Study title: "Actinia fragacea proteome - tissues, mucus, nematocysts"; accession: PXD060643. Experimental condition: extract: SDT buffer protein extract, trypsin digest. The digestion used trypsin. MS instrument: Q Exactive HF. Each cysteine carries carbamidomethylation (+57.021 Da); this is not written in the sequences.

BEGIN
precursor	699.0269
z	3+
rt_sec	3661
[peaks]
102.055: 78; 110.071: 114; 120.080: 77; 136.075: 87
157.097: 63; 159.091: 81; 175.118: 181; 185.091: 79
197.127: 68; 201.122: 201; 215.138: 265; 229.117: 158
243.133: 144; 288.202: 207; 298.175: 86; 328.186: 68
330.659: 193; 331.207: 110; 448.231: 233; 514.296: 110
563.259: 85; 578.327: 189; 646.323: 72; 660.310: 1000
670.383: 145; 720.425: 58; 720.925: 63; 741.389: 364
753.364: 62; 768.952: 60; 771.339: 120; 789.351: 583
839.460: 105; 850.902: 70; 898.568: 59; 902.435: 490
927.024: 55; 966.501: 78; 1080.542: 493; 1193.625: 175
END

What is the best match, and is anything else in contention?
DLVLHYPAGNIIEPDCIR (firm, 99%)

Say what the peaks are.
102.055 imm(E)
110.071 imm(H)
136.075 imm(Y)
175.118 y1
201.122 a2
215.138 IE-CO internal
229.117 b2
243.133 IE internal
288.202 y2
328.186 b3
330.659 y5++
448.231 y3
563.259 y4
578.327 b5
660.310 y5
741.389 b6
771.339 y6-H2O
789.351 y6
902.435 y7
966.501 b9
1080.542 b10
1193.625 b11

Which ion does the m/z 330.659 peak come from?
The ion observed at m/z 330.659 is y5++. It represents the last 5 residues (PDCIR), charge 2+.